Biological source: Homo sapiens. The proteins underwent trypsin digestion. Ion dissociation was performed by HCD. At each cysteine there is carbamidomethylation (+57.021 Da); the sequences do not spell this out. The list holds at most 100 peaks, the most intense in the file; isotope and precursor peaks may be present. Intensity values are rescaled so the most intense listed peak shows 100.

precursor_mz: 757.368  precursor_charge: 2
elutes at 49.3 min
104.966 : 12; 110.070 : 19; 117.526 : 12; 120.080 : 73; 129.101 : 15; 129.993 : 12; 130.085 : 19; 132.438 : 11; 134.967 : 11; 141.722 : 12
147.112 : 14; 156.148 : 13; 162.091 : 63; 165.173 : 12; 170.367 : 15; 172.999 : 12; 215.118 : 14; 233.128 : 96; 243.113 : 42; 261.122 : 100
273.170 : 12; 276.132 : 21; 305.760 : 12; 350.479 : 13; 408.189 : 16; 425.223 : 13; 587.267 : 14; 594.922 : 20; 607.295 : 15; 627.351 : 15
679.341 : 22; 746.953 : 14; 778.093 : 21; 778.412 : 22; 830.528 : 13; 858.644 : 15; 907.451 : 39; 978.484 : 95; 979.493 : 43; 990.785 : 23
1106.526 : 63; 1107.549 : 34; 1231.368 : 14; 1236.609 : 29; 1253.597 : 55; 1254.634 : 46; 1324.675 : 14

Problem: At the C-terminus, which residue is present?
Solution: Lysine, i.e. K.

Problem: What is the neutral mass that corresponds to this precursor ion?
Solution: Neutral mass: 1512.721 Da; formula: (m/z − 1.00728) × 2.

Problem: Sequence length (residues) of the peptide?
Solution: A total of 12 residues.

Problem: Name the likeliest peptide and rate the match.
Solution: (ac)-FAFQAEVNRMMK
Probability correct: 0.99

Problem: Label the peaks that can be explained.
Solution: 261.122: b2; 233.128: a2; 978.484: y8; 120.080: Imm-F; 162.091: a1; 1106.526: y9; 1253.597: y10; 979.493: y8 isotope; 243.113: b2-H2O; 907.451: y7; 1236.609: y10-NH3; 778.412: y6; 679.341: y5; 276.132: int. FQ; 130.085: y1-NH3; 408.189: b3; 607.295: b5; 129.101: y1-H2O; 147.112: y1; 1324.675: y11

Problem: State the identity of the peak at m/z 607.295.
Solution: m/z 607.295: b5, the first 5 residues (FAFQA), charge 1+.

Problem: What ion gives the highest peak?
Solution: m/z 261.122 corresponds to b2, i.e. the first 2 residues (FA), charge 1+.

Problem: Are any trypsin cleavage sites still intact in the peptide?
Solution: Yes; the enzyme missed 1, after R9.

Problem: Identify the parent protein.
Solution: Endoplasmin (HSP90B1, P14625), residues 76 to 87.